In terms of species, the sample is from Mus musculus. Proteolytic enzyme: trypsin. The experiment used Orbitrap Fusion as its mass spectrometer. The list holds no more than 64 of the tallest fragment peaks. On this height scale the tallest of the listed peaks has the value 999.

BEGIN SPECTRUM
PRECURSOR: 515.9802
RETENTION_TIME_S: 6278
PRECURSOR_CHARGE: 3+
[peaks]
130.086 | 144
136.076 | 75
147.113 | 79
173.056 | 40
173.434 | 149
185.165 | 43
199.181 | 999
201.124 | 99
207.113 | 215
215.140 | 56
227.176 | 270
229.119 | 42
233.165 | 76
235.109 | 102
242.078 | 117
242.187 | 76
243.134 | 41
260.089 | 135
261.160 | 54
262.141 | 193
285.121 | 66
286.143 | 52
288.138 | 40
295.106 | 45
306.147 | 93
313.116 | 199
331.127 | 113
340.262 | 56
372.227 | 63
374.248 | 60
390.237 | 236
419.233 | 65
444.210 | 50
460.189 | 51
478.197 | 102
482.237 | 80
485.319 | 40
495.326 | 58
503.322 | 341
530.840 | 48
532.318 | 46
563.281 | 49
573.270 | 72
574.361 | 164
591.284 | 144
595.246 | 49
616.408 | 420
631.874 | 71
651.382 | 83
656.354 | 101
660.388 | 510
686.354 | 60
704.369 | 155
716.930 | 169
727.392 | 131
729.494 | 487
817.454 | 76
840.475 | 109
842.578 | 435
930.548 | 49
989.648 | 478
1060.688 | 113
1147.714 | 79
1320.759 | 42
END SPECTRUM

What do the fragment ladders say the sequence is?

Precursor m/z 515.9802, charge 3+, neutral mass 1544.919 Da.

We read the y series from the C-terminus, starting from water plus a proton (19.018):
y1 147.113: +128.095 = K
y2 262.141: +115.028 = D
y3 390.237: +128.096 = K
y4 503.322: +113.085 = L/I
y5 616.408: +113.086 = L/I
y6 729.494: +113.086 = L/I
y7 842.578: +113.084 = L/I
y8 989.648: +147.070 = F
y9 1060.688: +71.040 = A
y10 1147.714: +87.026 = S
Going from the last y ion to the whole peptide (MH+): 398.21 = unidentified residues

We read the b series from the N-terminus, starting from a proton (1.007):
b2 227.176: +226.169 = tentatively L/I + L/I
b ion 704.369: +477.193 = unidentified residues
b ion 817.454: +113.085 = L/I
b ion 930.548: +113.094 = L/I

The complement of y 1147.714 lies 172.04 from b 227.176: a gap consistent with D + G

Result: [226.169][172.04]SAFLLLLKDK, incomplete where a mass is shown. Any L could be I.

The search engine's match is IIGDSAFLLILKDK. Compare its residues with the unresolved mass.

II accounts for the 226.169 gap (calc. 226.168).
GD accounts for the 172.04 gap (calc. 172.048).
Calculated mass 1544.918 Da; observed 1544.919 Da.

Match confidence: 99%
Annotated peaks: 199.181 a2; 660.388 y12++; 729.494 y6; 989.648 y8; 842.578 y7; 616.408 y5; 503.322 y4; 227.176 b2; 390.237 y3; 262.141 y2; 716.930 y13++; 574.361 y10++; 704.369 b7; 130.086 y1-NH3; 260.089 internal GDS; 242.078 internal GDS-H2O; 1060.688 y9; 331.127 internal GDSA; 306.147 internal SAF; 651.382 y12-H2O++; 147.113 y1; 1147.714 y10; 242.187 internal LK; 817.454 b8; 233.165 internal FL-CO; 631.874 y11++; 419.233 internal SAFL; 372.227 y3-H2O; 686.354 b7-H2O; 374.248 internal FLL; 495.326 y8++; 340.262 internal LLI; 261.160 internal FL; 286.143 internal IGD; 930.548 b9; 530.840 y9++; 485.319 y4-H2O; 288.138 internal SAF-H2O; 173.056 internal GD